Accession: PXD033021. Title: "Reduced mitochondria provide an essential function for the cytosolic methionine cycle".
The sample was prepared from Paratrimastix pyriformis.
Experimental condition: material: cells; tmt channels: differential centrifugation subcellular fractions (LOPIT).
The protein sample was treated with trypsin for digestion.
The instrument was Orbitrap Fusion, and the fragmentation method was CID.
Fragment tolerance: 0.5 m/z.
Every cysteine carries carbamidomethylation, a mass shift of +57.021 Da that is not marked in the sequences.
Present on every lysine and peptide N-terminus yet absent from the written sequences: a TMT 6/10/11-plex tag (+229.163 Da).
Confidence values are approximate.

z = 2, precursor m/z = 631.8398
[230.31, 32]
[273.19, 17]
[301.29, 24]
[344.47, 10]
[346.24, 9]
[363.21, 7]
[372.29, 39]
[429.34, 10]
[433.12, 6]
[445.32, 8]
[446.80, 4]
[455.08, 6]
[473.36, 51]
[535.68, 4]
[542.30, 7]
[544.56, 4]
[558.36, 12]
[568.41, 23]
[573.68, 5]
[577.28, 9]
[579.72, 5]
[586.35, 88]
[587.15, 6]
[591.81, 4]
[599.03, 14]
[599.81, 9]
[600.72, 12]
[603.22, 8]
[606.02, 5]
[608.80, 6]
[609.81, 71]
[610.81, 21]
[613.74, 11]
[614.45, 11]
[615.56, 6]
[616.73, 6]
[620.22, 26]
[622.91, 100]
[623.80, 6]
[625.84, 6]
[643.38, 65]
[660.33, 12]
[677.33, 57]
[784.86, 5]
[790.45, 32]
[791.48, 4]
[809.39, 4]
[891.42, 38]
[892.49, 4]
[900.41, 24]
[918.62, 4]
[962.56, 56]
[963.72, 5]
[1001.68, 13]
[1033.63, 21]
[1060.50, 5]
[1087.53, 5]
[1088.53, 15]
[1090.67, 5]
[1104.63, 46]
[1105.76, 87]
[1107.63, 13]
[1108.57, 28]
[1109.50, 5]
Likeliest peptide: AATLGPCTSR
Match confidence: 0.99
Close rivals: n/a
Monoisotopic mass: 1261.6652 Da | Precursor mass error: -0.1 ppm | Explained intensity: 59% | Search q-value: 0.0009 | Source protein: Phosphatidylserine synthase (PAPYR_789, A0ABQ8UYB4) | Position in protein: 275-284 | Peptide ends: one end was not made by the enzyme
Labelled peaks:
a1: 273.19
b1: 301.29
y3-NH3: 346.24
y3: 363.21
b2: 372.29
a3: 445.32
b3: 473.36
a4: 558.36
b4-H2O: 568.41
b4: 586.35
b4 13C: 587.15
y5-NH3: 603.22
y5: 620.22
prec-H2O^2: 622.91
b5: 643.38
y6-NH3: 660.33
y6: 677.33
y7: 790.45
y7 13C: 791.48
y8: 891.42
y8 13C: 892.49
b7: 900.41
y9: 962.56
y9 13C: 963.72
b8: 1001.68
a9: 1060.50
b9: 1088.53